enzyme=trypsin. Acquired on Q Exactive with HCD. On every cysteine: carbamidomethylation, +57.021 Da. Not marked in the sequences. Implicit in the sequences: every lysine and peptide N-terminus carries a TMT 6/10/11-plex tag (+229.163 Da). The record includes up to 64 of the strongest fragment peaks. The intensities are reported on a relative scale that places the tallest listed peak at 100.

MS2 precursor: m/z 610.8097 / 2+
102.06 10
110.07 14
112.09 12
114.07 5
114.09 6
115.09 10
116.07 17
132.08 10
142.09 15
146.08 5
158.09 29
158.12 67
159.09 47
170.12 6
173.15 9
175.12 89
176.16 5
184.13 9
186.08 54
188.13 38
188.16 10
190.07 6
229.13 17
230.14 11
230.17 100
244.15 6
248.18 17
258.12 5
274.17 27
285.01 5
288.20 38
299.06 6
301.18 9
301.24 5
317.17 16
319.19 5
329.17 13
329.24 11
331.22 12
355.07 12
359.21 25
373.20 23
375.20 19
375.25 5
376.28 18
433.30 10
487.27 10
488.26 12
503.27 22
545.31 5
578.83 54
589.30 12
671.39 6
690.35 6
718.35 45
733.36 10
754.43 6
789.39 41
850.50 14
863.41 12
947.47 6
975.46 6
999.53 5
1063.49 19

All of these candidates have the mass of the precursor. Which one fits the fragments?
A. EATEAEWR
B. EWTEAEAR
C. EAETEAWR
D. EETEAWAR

D
Matches among the b and y ions: 2 for A, 4 for B, 3 for C and 9 for D.

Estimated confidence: confident
Labelled peaks:
| m/z | ion |
|---|---|
| 175.12 | y1 |
| 503.27 | y4 |
| 733.36 | y6 |
| 359.21 | b1 |
| 488.26 | b2 |
| 589.30 | b3 |
| 718.35 | b4 |
| 789.39 | b5 |
| 975.46 | b6 |
| 158.09 | y1-NH3 |
| 229.13 | y2-NH3 |
| 331.22 | a1 |
| 690.35 | a4 |
| 947.47 | a6 |
| 102.06 | Imm-E |
| 112.09 | Imm-R-NH3 |
| 159.09 | Imm-W |
| 230.17 | tag ion |